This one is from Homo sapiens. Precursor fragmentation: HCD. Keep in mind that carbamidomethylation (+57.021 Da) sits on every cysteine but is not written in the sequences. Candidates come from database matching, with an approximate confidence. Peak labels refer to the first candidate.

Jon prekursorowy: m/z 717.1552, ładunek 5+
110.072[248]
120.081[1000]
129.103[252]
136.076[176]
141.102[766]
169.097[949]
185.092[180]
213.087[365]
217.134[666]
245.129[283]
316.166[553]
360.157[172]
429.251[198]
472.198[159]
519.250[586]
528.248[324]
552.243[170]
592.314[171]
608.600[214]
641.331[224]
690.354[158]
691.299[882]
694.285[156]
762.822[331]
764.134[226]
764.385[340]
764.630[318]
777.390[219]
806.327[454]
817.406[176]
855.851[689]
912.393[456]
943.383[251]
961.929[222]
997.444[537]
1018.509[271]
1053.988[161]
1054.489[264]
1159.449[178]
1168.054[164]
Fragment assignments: y4 = 519.250, y6 = 691.299, y7 = 806.327, y8 = 943.383, y8^2 = 472.198, y10 = 1159.449, y12^2 = 694.285, y13^2 = 762.822, y15^2 = 855.851, y16^2 = 912.393, y16^3 = 608.600, y17^2 = 961.929, y18^2 = 997.444, y19^2 = 1053.988, y2-NH3 = 245.129, immonium H = 110.072, immonium F = 120.081, y19^2+i = 1054.489
Top hit: CFDKIKNWRNLIAVLGEHDLSEHDGDEQSR
Chance of being right: 90%
Molecular formula: C153H237N47O51S; Calculated monoisotopic mass: 3580.7117 Da; Precursor mass error: +7.8 ppm; Bond coverage: 12 of 29; From protein: Coagulation factor VII (F7, P08709); Location: 254-283; Protein's organism: Homo sapiens; Neutral mass: 3580.740 Da; Order not shown by the fragments: C1-L11, G16-E17, D19-L20, S21-E22, G25-D26, E27-R30